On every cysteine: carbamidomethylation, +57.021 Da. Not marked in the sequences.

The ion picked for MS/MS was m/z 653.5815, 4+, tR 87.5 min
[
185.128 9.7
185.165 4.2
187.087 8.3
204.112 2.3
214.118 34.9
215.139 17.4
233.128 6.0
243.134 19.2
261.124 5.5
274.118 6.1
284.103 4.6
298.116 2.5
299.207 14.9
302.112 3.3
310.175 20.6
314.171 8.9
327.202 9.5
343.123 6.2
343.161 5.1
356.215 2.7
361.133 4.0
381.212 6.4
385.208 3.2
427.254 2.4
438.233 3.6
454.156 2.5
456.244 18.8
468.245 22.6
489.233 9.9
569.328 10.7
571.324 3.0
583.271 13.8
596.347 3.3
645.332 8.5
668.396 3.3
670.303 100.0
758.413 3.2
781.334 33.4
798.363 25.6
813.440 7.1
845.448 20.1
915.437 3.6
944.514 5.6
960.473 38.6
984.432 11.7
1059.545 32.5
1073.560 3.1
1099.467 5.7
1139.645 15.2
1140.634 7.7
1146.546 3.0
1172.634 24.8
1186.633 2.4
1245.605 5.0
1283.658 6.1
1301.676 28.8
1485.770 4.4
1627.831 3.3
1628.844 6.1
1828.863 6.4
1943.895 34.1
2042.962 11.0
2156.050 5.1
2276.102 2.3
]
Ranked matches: {"AAAIELVDSLRPYIDWQSDSAYK": 0.99}
Precursor mass error: +0.1 ppm | Cleavages seen: 14 of 22 | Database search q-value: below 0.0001 | Protein: CPAF-like PDZ domain-containing protein (SMACR_03039, A0A8S8ZQZ6) | Position in protein: 77-99 | Organism: Sordaria macrospora
Ions assigned:
- 185.13: internal AI
- 214.12: b3
- 215.14: internal IE-CO
- 233.13: internal PY-CO
- 243.13: internal IE
- 261.12: internal PY
- 274.12: internal DW-CO
- 299.21: a4
- 302.11: internal DW
- 310.18: y2
- 314.17: internal AIE
- 327.20: b4
- 356.22: internal IEL
- 361.13: internal SDSA
- 381.21: y3
- 385.21: internal AAIE
- 427.25: internal AIEL
- 438.23: b5-H2O
- 456.24: b5
- 468.25: y4
- 489.23: internal PYID
- 569.33: b6
- 583.27: y5
- 668.40: b7
- 670.30: y6
- 781.33: y7-NH3
- 798.36: y7
- 984.43: y8
- 1099.47: y9
- 1139.65: b11
- 1943.90: y16
- 2042.96: y17
- 2156.05: y18

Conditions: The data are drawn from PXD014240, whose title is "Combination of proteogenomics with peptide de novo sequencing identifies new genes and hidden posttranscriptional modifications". The origin of the sample is Sordaria macrospora. Recorded for this sample: strain: R19027 (wild type); genotype: wild type; genome: PRJNA391581; material: mycelium; time: 7 days; medium: BMM liquid medium; method: trypsin digestion, pH 8. Proteolytic enzyme: trypsin.